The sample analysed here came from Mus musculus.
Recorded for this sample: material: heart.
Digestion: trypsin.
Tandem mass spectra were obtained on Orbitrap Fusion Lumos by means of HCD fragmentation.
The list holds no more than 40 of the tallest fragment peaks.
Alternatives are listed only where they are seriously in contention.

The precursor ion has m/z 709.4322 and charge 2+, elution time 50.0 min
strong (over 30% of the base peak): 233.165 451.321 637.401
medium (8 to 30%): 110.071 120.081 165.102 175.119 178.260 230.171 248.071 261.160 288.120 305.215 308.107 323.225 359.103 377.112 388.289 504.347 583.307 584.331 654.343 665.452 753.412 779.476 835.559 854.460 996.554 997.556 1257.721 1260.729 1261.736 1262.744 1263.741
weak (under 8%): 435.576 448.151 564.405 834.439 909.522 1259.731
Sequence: [+304.2071]-YDAVTIK[+304.2071] (99%)
Share of listed intensity explained: 32%; Order not shown by the fragments: Y1-D2
Peaks accounted for: y1 (451.321) | y2 (564.405) | y3 (665.452) | y5 (835.559) | b2 (583.307) | b3 (654.343) | b4 (753.412) | b5 (854.460) | tag ion (305.215)